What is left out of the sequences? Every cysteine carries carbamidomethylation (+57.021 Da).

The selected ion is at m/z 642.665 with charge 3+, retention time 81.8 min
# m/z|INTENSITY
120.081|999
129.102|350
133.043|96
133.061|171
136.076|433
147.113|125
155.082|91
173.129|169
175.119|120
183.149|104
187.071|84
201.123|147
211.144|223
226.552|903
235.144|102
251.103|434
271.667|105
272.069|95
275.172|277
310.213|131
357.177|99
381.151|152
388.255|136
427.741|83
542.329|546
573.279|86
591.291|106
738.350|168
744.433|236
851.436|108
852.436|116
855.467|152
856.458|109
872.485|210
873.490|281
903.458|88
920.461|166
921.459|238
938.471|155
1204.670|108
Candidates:
* DYNNSKPFASFLPGIAGK	probable, 85%
Theoretical neutral mass: 1924.9683 Da
Matched intensity: 44%
Bond coverage: 5 of 17
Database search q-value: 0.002
Protein match: Cellobiose phosphorylase (Ferpe_0439, H9UAN6)
Location: 16-33
Measured neutral mass: 1924.973 Da
Cleavage: one end was not made by the enzyme
Annotation:
120.081 Imm-F
542.329 y6
251.103 a2
136.076 Imm-Y
129.102 y1-H2O
275.172 y3
872.485 y9-NH3
388.255 y4
147.113 y1
1204.670 y12
271.667 y6^2

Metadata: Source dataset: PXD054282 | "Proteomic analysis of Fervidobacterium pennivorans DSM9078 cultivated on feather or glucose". The sample was taken from Fervidobacterium pennivorans DSM 9078. Conditions of this sample: strain: DSM 9078; genome: CP003260. The protein sample was treated with trypsin for digestion. Instrument | Orbitrap Exploris 480.